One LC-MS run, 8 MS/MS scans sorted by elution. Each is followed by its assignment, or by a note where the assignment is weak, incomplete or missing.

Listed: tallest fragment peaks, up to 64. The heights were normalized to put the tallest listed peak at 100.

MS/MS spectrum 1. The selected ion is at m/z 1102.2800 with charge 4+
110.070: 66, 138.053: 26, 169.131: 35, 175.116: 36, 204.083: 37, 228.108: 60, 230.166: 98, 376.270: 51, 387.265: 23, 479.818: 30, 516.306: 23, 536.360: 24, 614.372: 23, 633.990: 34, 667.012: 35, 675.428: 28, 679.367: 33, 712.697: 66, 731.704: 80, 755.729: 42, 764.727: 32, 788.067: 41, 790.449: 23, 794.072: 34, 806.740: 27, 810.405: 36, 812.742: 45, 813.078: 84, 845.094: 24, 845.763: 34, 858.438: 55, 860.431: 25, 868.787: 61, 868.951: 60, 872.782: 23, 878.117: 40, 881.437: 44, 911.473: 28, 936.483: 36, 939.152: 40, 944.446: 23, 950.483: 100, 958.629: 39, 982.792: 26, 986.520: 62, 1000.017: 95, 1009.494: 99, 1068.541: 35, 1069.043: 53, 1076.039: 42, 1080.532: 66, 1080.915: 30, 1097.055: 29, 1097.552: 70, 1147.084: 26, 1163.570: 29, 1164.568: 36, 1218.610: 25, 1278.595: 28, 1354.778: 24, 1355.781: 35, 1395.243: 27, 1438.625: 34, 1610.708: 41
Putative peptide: [TMT6plex]-IRDEDK[TMT6plex]ESTFGYVHGVSGPVVTAC[Carbamidomethyl]DM[Oxidation]AGAAMYELVR as its M+1 isotope, probability 95%
Share of listed intensity explained: 63% | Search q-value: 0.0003 | Order not fixed by the main ion series: I1-D3, E4-D5, K6-G11, S17-G18, V21-M26, G28-A29, L34-V35
Peak assignments: imm. H = 110.070, y1+ = 175.116, intact tag = 230.166, y3+ = 387.265, y4+ = 516.306, b3+ = 614.372, b12+++ = 633.990, b13+++ = 667.012, y5+ = 679.367, b14+++ = 712.697, b15+++ = 731.704, b16+++ = 764.727, y6+ = 810.405, b18+++ = 812.742, b18+++ isotope = 813.078, b19+++ = 845.094, b5+ = 858.438, b11-NH3++ = 860.431, b11++ = 868.951, b20+++ = 878.117, y7+ = 881.437, b12++ = 950.483, b13++ = 1000.017, y9+ = 1009.494, b14++ = 1068.541, b14++ isotope = 1069.043, y10+ = 1080.532, b15++ = 1097.055, b15++ isotope = 1097.552, y11-CH4SO+ = 1163.570, y11-CH4SO+ isotope = 1164.568, b18++ = 1218.610, y12-CH4SO+ = 1278.595, y13-CH4SO+ = 1438.625, y15-CH4SO+ = 1610.708

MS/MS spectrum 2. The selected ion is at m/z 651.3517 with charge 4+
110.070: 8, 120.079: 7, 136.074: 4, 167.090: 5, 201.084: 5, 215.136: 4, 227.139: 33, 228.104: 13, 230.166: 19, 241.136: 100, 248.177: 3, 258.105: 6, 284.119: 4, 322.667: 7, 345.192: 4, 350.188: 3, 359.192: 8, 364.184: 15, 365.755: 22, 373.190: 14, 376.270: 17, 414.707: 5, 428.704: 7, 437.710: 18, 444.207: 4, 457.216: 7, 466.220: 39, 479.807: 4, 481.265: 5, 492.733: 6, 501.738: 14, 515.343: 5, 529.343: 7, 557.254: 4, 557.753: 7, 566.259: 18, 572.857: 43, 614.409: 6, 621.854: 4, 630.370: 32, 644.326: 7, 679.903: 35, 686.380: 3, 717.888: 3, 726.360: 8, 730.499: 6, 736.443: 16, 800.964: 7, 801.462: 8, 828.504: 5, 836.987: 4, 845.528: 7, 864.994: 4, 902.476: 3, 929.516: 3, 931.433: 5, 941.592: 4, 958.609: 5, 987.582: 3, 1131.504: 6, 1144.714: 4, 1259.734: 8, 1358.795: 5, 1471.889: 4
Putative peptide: [TMT6plex]-GH[Carbamidomethyl]YTEGAELVDSVLDVVRK[TMT6plex], probability 75%
Peak assignments: imm. H = 110.070, imm. Y = 136.074, int(AE) = 201.084, intact tag = 230.166, b2++ = 241.136, int(EGA) = 258.105, b3++ = 322.667, b4-H2O++ = 364.184, y4++ = 365.755, b4++ = 373.190, y1+ = 376.270, b5-H2O++ = 428.704, b5++ = 437.710, b6-H2O++ = 457.216, b6++ = 466.220, y6++ = 479.807, b2+ = 481.265, b7-H2O++ = 492.733, b7++ = 501.738, y2-NH3+ = 515.343, y7++ = 529.343, b8-H2O++ = 557.254, b8++ = 566.259, y8++ = 572.857, y3-NH3+ = 614.409, y9-NH3++ = 621.854, y9++ = 630.370, b3+ = 644.326, y10++ = 679.903, y4+ = 730.499, y11++ = 736.443, y12++ = 800.964, y12++ isotope = 801.462, y5-NH3+ = 828.504, y5+ = 845.528, y14++ = 864.994, y15++ = 929.516, b6+ = 931.433, y6-NH3+ = 941.592, y6+ = 958.609, b8+ = 1131.504, y8+ = 1144.714, y9+ = 1259.734, y10+ = 1358.795, y11+ = 1471.889

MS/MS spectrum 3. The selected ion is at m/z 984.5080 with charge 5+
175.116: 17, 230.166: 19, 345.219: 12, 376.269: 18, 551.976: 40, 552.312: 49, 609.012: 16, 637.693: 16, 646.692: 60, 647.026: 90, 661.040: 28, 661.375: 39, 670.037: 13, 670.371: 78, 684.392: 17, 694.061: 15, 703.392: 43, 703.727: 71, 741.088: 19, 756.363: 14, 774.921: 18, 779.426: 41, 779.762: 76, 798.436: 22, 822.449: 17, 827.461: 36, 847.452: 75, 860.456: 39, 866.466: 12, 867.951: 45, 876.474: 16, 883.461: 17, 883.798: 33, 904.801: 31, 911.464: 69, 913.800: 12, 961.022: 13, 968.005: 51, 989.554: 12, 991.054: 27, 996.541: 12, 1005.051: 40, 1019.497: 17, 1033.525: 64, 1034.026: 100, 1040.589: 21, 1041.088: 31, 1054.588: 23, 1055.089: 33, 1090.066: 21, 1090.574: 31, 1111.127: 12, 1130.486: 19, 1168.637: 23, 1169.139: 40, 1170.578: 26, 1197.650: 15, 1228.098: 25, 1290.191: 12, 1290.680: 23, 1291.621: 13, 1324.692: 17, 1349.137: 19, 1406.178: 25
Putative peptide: [TMT6plex]-K[TMT6plex]PRPTRAEGSDVANAVLDGADC[Carbamidomethyl]IMLSGETAK[TMT6plex]GDYPLEAVR as its M+1 isotope, probability 90%
Share of listed intensity explained: 74% | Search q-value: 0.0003 | Order not fixed by the main ion series: K1-D11, V12-N14, A20-D21, G27-E28, T29-K31, G32-D33, P35-E37, A38-V39
Peak assignments: y1+ = 175.116, intact tag = 230.166, y3+ = 345.219, b11+++ = 551.976, b11+++ isotope = 552.312, b14+++ = 646.692, b14+++ isotope = 647.026, b15+++ = 670.371, y6+ = 684.392, b16+++ = 703.392, b16+++ isotope = 703.727, b17+++ = 741.088, y12++ = 774.921, b18+++ = 779.426, b18+++ isotope = 779.762, b19+++ = 798.436, b11++ = 827.461, y7+ = 847.452, b21+++ = 860.456, y14++ = 867.951, y15++ = 911.464, b22+++ = 913.800, b14-NH3++ = 961.022, y16++ = 968.005, b15-NH3++ = 996.541, b15++ = 1005.051, y9+ = 1019.497, y17++ = 1033.525, y17++ isotope = 1034.026, b16++ = 1054.588, b16++ isotope = 1055.089, y18++ = 1090.066, y18++ isotope = 1090.574, b17++ = 1111.127, b18++ = 1168.637, b18++ isotope = 1169.139, b21++ = 1290.191, y22++ = 1291.621, y23++ = 1349.137

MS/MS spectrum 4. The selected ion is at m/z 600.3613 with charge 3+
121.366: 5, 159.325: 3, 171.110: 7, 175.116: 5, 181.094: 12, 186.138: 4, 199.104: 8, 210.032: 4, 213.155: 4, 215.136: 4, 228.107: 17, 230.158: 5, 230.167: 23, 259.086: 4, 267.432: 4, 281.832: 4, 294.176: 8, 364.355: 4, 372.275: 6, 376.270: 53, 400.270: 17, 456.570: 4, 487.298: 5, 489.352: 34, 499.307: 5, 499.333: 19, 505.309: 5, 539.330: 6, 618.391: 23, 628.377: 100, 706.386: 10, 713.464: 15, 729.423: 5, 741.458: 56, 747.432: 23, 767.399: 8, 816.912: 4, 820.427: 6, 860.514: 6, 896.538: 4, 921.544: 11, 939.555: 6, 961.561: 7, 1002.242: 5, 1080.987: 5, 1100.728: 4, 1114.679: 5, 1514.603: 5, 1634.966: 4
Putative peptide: [TMT6plex]-GIVELPTLEELK[TMT6plex], probability 99%
Share of listed intensity explained: 75% | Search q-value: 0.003 | Order not fixed by the main ion series: G1-I2
Peak assignments: int(PT-CO) = 171.110, int(PT-H2O) = 181.094, int(PT) = 199.104, int(IV) = 213.155, int(TL) = 215.136, intact tag = 230.167, int(EE) = 259.086, a2+ = 372.275, y1+ = 376.270, b2+ = 400.270, y2+ = 489.352, b3+ = 499.333, y3+ = 618.391, b4+ = 628.377, a5+ = 713.464, y4-H2O+ = 729.423, b5+ = 741.458, y4+ = 747.432, y5+ = 860.514, b7-H2O+ = 921.544, b7+ = 939.555, y6+ = 961.561

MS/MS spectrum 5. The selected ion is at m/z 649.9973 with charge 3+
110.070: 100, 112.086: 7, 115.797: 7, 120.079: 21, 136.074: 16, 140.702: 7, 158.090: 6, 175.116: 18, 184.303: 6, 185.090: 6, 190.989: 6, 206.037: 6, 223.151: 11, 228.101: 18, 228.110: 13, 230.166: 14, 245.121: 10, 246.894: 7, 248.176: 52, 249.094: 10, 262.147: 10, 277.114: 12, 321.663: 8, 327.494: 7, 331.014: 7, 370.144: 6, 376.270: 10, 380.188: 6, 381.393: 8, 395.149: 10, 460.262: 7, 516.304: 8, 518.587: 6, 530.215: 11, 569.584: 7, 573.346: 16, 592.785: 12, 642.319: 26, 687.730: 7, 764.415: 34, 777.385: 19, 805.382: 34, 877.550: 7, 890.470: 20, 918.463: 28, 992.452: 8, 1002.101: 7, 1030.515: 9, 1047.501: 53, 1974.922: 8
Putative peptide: [TMT6plex]-DN[Ammonia-loss]LSYIEHIFEISR, probability 70%
Peak assignments: imm. H = 110.070, imm. R-NH3 = 112.086, imm. F = 120.079, imm. Y = 136.074, y1-NH3+ = 158.090, y1+ = 175.116, intact tag = 230.166, y2-NH3+ = 245.121, y2+ = 262.147, int(FE) = 277.114, int(IEH) = 380.188, b8++ = 592.785, b4+ = 642.319, y6+ = 764.415, a5+ = 777.385, b5+ = 805.382, a6+ = 890.470, b6+ = 918.463, y8+ = 1030.515, b7+ = 1047.501

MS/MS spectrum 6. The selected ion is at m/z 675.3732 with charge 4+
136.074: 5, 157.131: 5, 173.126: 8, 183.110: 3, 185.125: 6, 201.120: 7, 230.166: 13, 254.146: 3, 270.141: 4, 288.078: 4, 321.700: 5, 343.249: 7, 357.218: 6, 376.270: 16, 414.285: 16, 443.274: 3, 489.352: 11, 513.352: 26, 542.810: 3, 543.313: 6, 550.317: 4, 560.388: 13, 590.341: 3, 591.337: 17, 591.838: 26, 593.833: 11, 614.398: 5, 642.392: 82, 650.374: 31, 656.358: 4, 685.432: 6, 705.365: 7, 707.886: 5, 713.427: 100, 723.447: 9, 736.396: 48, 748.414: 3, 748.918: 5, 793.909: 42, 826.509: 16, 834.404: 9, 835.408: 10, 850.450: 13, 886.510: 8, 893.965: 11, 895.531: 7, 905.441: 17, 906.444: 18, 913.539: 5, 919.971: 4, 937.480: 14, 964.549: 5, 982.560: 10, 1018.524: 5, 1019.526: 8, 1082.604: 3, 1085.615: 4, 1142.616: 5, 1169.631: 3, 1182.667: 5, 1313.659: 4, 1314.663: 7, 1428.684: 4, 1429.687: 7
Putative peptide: [TMT6plex]-NVFDEAILAALEPPETQPK[TMT6plex]R as its M+2 isotope, probability 80%; [TMT6plex]-NVFDEAILAALEPPETQ[Deamidated]PK[TMT6plex]R as its M+1 isotope, probability 5%
A deamidated peptide is hard to tell from a heavier isotope of the unmodified one.
Peak assignments, assuming the first: intact tag = 230.166, b2+ = 443.274, y7++ = 542.810, y7++ isotope = 543.313, b3+ = 590.341, y8++ = 591.337, y8++ isotope = 591.838, b4+ = 705.365, b5+ = 834.404, b5+ isotope = 835.408, b6+ = 905.441, b6+ isotope = 906.444, b7+ = 1018.524, b7+ isotope = 1019.526

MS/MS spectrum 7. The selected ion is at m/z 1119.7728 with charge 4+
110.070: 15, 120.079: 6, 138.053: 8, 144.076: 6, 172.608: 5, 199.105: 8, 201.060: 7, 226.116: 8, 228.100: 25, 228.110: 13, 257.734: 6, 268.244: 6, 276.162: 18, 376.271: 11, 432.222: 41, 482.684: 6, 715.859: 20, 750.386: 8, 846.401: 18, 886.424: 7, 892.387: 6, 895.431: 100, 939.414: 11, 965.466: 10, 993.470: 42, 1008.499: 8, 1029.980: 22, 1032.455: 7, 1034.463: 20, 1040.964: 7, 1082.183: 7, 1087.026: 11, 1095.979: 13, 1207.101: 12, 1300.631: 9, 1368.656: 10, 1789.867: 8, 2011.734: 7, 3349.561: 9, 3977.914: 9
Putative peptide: [TMT6plex]-SN[Deamidated]TGGQAFPQC[Carbamidomethyl]VFDHWQILPGDPFDNSSRPSQVVAETR as its M+1 isotope, probability 90%
Share of listed intensity explained: 59% | Order not fixed by the main ion series: S1-N2, T3-A7, P9-D14, H15-W16, P20-D22, P23-D25, N26-E36, T37-R38
Peak assignments: imm. H = 110.070, imm. F = 120.079, int(PQ) = 226.116, y2+ = 276.162, b2+ = 432.222, y13++ = 715.859, b7+ = 846.401, y16-H2O++ = 886.424, y16++ = 895.431, b8+ = 993.470, y19++ = 1029.980, b17++ = 1095.979, y22++ = 1207.101, y24++ = 1368.656, y16+ = 1789.867

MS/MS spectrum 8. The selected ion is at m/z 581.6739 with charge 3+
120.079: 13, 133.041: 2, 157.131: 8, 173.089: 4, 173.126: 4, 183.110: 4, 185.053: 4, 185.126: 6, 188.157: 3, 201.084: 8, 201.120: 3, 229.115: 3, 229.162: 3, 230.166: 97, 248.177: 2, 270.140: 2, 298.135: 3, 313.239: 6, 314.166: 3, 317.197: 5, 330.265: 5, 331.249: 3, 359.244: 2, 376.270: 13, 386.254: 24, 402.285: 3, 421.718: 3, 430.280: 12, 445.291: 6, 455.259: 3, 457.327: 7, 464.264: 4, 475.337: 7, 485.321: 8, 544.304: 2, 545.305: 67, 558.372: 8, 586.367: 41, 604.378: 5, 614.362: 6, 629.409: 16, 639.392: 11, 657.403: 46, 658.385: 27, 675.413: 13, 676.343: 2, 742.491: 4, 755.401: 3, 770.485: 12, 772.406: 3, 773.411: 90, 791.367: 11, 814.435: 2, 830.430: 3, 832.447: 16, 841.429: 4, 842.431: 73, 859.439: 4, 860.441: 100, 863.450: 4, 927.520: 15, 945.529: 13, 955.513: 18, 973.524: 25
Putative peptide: not identified

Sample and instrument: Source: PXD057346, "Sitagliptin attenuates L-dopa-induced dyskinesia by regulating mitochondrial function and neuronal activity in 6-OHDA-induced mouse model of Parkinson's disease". Origin (species): Mus musculus. Experimental condition: run type: fraction series; material: striatum; mixed conditions: vehicle + L-dopa and sitagliptin + L-dopa; fraction: fraction 05. Proteolysis: trypsin. The fragmentation method was HCD, and the measurements were made on Orbitrap Exploris 240.